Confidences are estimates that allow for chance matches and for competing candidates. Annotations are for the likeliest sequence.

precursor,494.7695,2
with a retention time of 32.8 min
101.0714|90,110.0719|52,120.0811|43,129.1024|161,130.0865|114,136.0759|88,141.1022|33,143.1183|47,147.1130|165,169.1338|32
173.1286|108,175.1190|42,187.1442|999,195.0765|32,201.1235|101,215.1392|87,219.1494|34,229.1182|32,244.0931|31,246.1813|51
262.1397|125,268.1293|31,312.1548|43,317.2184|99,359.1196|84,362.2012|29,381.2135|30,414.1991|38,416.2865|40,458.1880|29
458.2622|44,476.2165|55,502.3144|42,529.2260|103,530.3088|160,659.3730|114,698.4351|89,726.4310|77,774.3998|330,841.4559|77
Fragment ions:
129.10,y1-H2O
130.09,y1-NH3
147.11,y1
187.14,a2
201.12,internal LD-CO
215.14,b2
229.12,internal LD
244.09,internal DGA
246.18,y2
312.15,b3-H2O
317.22,y3
359.12,internal DGAD
416.29,y4
659.37,y7
774.40,y8
Possible sequences:
  TLDGADVAVK 0.99
Molecular formula: C42H73N11O16
Matched intensity: 62%
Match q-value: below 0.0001
Measured neutral mass: 987.524 Da
Residues whose order the peaks leave open: T1-L2, G4-D6

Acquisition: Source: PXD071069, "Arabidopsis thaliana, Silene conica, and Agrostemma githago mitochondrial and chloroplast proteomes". Sample conditions: organism: Arabidopsis thaliana; strain: Col-0; material: purified chloroplasts from rosette leaves; time: about 9 weeks after sowing; medium: potting mix, short day (10 h light); extract: PreOmics iST lysis, S-trap tryptic digest. Enzyme: trypsin. Tandem mass spectra were obtained on Q Exactive HF by means of HCD fragmentation.